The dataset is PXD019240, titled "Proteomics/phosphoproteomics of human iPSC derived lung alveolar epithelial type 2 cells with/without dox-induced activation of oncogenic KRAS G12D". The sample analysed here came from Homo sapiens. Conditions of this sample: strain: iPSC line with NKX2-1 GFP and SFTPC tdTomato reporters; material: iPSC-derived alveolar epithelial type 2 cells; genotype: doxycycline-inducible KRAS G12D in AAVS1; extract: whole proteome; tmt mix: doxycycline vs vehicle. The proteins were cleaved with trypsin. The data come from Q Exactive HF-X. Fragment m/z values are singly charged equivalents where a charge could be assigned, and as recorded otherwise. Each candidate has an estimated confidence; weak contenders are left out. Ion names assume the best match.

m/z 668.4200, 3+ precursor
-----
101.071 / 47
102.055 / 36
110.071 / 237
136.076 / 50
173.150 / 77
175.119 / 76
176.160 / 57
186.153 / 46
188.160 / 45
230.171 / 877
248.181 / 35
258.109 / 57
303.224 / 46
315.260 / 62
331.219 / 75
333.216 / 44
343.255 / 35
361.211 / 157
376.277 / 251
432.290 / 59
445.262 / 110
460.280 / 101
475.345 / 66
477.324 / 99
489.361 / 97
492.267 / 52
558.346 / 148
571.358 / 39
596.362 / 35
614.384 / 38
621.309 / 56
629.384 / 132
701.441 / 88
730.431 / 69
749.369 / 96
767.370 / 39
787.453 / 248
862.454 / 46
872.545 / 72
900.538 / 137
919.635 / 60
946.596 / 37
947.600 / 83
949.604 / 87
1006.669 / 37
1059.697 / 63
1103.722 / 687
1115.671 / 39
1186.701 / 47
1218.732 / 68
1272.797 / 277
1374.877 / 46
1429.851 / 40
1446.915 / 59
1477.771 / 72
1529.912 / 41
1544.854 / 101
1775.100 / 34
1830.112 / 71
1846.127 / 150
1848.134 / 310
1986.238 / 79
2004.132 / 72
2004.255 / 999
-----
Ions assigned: 376.277 y1 | 475.345 y2 | 919.635 y4 | 1006.669 y5 | 1103.722 y6 | 1374.877 y9 | 331.219 b1 | 445.262 b2 | 558.346 b3 | 629.384 b4 | 730.431 b5 | 787.453 b6 | 900.538 b7 | 303.224 a1 | 872.545 a7 | 230.171 whole tag
Rank 1: [+229.1629]-TNLATGIPSSK[+229.1629]VK[+229.1629]
Confidence: high
Chemical formula: C81[13C]12H162N19[15N]3O25
Precursor mass error: -0.7 ppm
Cleavages seen: 11 of 12
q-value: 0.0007
Protein: Transmembrane protein 230 (TMEM230, Q96A57)
Position in protein: 6-18
Protein's organism: Homo sapiens
Observed mass: 2002.238 Da
Order not fixed by the main ion series: S10-K11